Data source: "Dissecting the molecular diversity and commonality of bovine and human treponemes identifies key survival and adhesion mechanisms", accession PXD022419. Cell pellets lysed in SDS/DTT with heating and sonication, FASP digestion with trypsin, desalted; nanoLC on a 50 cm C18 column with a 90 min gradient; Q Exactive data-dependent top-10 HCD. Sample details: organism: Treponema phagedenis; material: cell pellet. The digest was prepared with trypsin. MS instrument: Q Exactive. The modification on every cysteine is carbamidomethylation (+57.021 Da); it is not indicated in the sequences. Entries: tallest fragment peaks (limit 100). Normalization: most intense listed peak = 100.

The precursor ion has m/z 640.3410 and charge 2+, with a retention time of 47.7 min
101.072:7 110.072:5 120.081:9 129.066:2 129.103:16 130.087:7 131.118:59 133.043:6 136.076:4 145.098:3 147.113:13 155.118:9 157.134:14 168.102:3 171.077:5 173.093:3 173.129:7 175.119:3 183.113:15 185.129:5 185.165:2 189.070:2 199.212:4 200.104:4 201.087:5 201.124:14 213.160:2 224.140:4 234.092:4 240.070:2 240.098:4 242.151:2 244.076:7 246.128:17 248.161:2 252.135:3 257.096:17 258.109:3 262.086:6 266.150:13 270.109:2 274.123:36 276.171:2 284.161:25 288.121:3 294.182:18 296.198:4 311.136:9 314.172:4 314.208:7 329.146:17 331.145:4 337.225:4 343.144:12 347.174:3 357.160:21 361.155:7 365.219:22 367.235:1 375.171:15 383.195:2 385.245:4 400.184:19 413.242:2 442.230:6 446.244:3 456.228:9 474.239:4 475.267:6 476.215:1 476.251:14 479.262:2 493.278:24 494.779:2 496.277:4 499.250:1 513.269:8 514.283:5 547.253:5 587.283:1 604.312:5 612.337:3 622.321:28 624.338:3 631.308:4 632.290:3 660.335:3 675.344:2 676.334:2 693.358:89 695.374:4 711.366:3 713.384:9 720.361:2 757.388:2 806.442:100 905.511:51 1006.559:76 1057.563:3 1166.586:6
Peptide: LCTVIAEQAFK
Confidence in the match: 0.99
Formula: C57H94N14O17S | Theoretical neutral mass: 1278.6642 Da | Explained intensity: 76% | Order taken from the database: none
Peak labels:
- Q immonium, 101.072
- F immonium, 120.081
- y1-H2O, 129.103
- y1-NH3, 130.087
- C(cam) immonium, 133.043
- y1, 147.113
- int. IA-CO, 157.134
- int. AE-CO, 173.093
- int. TV-CO, 173.129
- int. TV-H2O, 183.113
- int. IA, 185.129
- int. VI-CO, 185.165
- int. QA, 200.104
- int. AE, 201.087
- int. TV, 201.124
- int. VI, 213.160
- int. CT-CO, 234.092
- int. EQ-H2O, 240.098
- int. CT-H2O, 244.076
- a2, 246.128
- int. EQ, 258.109
- int. CT, 262.086
- b2, 274.123
- y2-H2O, 276.171
- y2, 294.182
- int. TVI-H2O, 296.198
- int. AEQ-H2O, 311.136
- int. IAE, 314.172
- int. TVI, 314.208
- int. AEQ, 329.146
- int. CTV-H2O, 343.144
- a3, 347.174
- b3-H2O, 357.160
- int. CTV, 361.155
- y3, 365.219
- b3, 375.171
- int. TVIA, 385.245
- int. AEQA, 400.184
- int. VIAE, 413.242
- int. IAEQ, 442.230
- a4, 446.244
- b4-H2O, 456.228
- b4, 474.239
- y4-H2O, 475.267
- int. EQAF, 476.215
- y4-NH3, 476.251
- y4, 493.278
- y9-H2O^2+, 494.779
- y5-H2O, 604.312
- y5, 622.321
- y6-H2O, 675.344
- y6-NH3, 676.334
- y6, 693.358
- y7, 806.442
- y8, 905.511
- y9, 1006.559
- y10, 1166.586